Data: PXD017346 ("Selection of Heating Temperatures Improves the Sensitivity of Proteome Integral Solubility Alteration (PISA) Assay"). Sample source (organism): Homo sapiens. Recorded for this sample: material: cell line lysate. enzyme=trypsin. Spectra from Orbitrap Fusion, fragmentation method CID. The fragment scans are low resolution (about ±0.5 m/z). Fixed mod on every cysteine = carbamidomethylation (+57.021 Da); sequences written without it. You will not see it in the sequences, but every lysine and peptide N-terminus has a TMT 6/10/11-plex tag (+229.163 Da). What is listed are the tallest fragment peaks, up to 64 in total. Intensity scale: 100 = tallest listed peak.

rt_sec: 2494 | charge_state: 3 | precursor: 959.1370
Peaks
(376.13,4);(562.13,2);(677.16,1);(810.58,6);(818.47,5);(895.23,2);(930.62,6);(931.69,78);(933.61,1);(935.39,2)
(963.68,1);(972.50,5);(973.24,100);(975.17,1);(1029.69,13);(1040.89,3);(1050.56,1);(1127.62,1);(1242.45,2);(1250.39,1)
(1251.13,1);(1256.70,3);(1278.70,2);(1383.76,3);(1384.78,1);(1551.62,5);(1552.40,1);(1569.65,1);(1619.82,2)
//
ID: NYDPVLPPMPEDIDDEEDSVK
Conf.: 99%
Modifications: only the fixed ones
Elemental formula: C120[13C]8H197N25[15N]2O45S
Mass error: +0.2 ppm
Matched intensity: 82%
Cleavages seen: 5 of 20
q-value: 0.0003
Organism: Homo sapiens
Precursor neutral mass: 2874.389 Da
Residues the ladder does not order: N1-V5, P7-M9, P10-D12, I13-D14, D15-K21
Assigned peaks:
y15²⁺: 973.24
b6: 931.69
y16²⁺: 1029.69
y12²⁺: 810.58
b5: 818.47
b9: 1256.70
y12: 1619.82
y9: 1278.70
y7: 1050.56